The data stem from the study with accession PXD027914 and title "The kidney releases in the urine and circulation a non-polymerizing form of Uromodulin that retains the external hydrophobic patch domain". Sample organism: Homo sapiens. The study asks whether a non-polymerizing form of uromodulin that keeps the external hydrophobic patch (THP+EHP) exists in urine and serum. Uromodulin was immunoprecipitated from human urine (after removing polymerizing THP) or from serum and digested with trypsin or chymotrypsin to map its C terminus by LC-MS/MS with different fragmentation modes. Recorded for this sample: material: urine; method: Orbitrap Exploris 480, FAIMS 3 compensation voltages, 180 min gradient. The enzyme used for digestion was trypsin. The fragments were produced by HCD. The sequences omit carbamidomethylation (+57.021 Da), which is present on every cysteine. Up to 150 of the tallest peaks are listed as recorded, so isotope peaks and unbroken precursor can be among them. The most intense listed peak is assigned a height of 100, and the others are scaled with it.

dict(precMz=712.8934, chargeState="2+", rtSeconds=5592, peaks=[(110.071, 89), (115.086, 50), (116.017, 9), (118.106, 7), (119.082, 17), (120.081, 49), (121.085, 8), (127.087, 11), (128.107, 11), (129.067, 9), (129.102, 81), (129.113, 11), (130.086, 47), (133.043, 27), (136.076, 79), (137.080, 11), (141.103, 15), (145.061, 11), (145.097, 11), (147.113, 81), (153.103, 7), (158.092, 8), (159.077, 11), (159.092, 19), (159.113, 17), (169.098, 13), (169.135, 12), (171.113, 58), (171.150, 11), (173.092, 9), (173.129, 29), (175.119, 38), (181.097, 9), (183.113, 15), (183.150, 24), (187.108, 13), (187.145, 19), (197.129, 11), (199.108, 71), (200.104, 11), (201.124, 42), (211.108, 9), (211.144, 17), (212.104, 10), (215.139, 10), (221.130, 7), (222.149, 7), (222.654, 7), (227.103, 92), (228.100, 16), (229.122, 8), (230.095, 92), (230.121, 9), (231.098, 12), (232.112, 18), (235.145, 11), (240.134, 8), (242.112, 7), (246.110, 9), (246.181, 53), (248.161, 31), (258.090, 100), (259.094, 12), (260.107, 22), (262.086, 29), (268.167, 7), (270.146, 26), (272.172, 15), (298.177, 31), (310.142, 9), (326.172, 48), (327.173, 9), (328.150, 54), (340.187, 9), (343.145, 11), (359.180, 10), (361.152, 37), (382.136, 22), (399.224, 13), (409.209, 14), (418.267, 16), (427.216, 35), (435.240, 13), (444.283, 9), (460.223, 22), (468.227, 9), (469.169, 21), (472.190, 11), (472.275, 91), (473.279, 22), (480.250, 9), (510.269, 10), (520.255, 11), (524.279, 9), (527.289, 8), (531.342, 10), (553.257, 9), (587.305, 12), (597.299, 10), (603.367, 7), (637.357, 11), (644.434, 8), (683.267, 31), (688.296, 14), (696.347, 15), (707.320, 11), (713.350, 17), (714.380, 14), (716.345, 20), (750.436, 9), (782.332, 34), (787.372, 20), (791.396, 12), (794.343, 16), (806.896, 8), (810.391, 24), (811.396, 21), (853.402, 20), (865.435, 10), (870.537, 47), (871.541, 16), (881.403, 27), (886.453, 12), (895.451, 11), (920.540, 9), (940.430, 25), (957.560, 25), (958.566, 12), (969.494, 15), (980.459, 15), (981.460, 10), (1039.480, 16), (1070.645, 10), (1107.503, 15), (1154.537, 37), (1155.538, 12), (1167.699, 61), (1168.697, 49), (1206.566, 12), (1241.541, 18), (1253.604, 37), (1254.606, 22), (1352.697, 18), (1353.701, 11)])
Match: PCPLSPELLGLTK
Assignment confidence: firm
Error: -1.6 ppm | Bonds covered: 8 of 12 | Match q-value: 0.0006 | Protein's organism: Homo sapiens | Precursor neutral mass: 1423.772 Da | Order taken from the database: P1-C2, P6-E7, G10-L11
Identified fragments: 129.102 y1-H2O; 130.086 y1-NH3; 133.043 immonium C(cam); 147.113 y1; 230.095 a2; 231.098 a2 iso1; 248.161 y2; 258.090 b2; 259.094 b2 iso1; 418.267 y4; 468.227 b4; 644.434 y6; 870.537 y8; 871.541 y8 iso1; 957.560 y9; 958.566 y9 iso1; 1070.645 y10; 1167.699 y11; 1168.697 y11 iso1